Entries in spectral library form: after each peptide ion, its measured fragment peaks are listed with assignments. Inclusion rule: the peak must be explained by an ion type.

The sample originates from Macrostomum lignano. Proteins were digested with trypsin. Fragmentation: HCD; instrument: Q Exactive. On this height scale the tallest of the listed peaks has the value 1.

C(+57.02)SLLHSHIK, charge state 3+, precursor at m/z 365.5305
-----
734.432	0.103 [y6]
621.346	0.220 [y5]
484.287	0.273 [y4]
475.240	0.130 [LHSH internal]
397.255	0.131 [y3]
367.718	0.249 [y6++]
361.153	0.118 [b3]
343.143	0.131 [b3-H2O]
338.182	0.216 [LHS internal]
311.177	0.429 [y5++]
302.172	0.114 [y5-H2O++]
260.197	0.237 [y2]
251.150	0.240 [LH internal]
248.070	0.099 [b2]
225.098	0.375 [HS internal]
223.155	0.116 [LH-CO internal]
220.075	0.134 [a2]
201.123	0.225 [SL internal]
173.128	0.502 [SL-CO internal]
147.113	0.665 [y1]
133.043	0.480 [a1]
130.086	0.564 [y1-NH3]
129.102	0.810 [y1-H2O]
110.072	1.000 [imm. H]
-----
Confidence in the match: secure

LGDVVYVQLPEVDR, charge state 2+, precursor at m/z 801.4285
-----
1217.653	0.337 [y10]
1118.584	1.000 [y9]
955.522	0.394 [y8]
856.453	0.387 [y7]
839.426	0.114 [y7-NH3]
728.395	0.231 [y6]
615.310	0.462 [y5]
484.277	0.099 [b5]
456.282	0.150 [a5]
439.256	0.152 [LPEV internal]
389.215	0.082 [y3]
385.208	0.308 [b4]
371.193	0.180 [GDVV internal]
357.214	0.395 [a4]
340.187	0.114 [LPE internal]
286.140	0.760 [b3]
272.124	0.202 [GDV internal]
263.139	0.126 [VY internal]
175.119	0.508 [y1]
171.113	0.151 [b2]
136.076	0.320 [imm. Y]
-----
Confidence in the match: secure

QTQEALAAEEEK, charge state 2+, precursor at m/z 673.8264
-----
1117.534	0.251 [y10]
1100.508	0.275 [y10-NH3]
989.477	0.377 [y9]
860.436	0.690 [y8]
789.401	0.726 [y7]
724.361	0.229 [b7-H2O]
676.315	1.000 [y6]
664.819	0.248 [precursor-H2O++]
605.279	0.734 [y5]
541.226	0.352 [b5-NH3]
534.241	0.319 [y4]
470.189	0.484 [b4-NH3]
405.198	0.255 [y3]
387.188	0.346 [y3-H2O]
341.146	0.566 [b3-NH3]
329.145	0.172 [QEA internal]
276.156	0.502 [y2]
272.124	0.174 [AAE internal]
259.092	0.180 [EE internal]
258.145	0.452 [y2-H2O]
258.109	0.432 [QE internal]
241.082	0.502 [EE-H2O internal]
230.114	0.302 [b2]
213.087	0.325 [b2-NH3]
212.103	0.571 [b2-H2O]
202.119	0.185 [a2]
147.113	0.408 [y1]
130.087	0.267 [y1-NH3]
129.102	0.238 [y1-H2O]
101.072	0.760 [a1]
-----
Confidence in the match: secure

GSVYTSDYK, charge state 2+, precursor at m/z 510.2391
-----
776.346	0.809 [y6]
758.333	0.089 [y6-H2O]
613.282	0.578 [y5]
512.234	0.101 [y4]
467.178	0.148 [YTSD internal]
425.203	0.074 [y3]
310.176	0.737 [y2]
304.114	0.190 [TSD internal]
292.166	0.065 [y2-H2O]
265.118	0.086 [YT internal]
226.119	0.596 [b3-H2O]
147.113	0.229 [y1]
145.061	0.089 [b2]
136.076	1.000 [imm. Y]
130.087	0.099 [y1-NH3]
129.102	0.504 [y1-H2O]
117.066	0.080 [a2]
-----
Confidence in the match: secure